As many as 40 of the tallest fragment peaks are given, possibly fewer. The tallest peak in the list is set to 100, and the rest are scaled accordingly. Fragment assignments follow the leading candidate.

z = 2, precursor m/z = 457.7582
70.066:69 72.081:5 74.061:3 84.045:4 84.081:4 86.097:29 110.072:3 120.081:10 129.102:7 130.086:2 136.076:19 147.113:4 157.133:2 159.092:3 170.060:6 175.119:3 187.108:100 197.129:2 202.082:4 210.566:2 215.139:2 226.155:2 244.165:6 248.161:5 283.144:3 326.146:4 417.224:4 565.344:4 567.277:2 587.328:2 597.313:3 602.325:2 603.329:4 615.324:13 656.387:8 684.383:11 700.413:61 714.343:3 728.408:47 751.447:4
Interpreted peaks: {"187.108": "y2", "70.066": "imm. P", "700.413": "a6", "728.408": "b6", "86.097": "imm. L/I", "136.076": "imm. Y", "615.324": "b5", "751.447": "y7", "565.344": "internal-PRPTL", "417.224": "b3", "74.061": "imm. T", "597.313": "b5-H2O", "215.139": "internal-TL", "197.129": "internal-TL-H2O", "587.328": "a5"}
Match: YPRPTLPA
Match confidence: 90%
Lower-ranked matches: none close
Elemental formula: C43H67N11O11
Monoisotopic mass: 913.5022 Da
Source protein: Ammonia-monooxygenase subunit A (amoA, F4N9Y5)
Location: 156-163
Observed mass: 913.502 Da

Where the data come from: This sample is of Nitrososphaera viennensis EN76 origin. The proteins underwent trypsin digestion. Spectra were acquired on Q Exactive HF. The peak lists were processed by MaxQuant, which moves fragments of known charge to their 1+ m/z.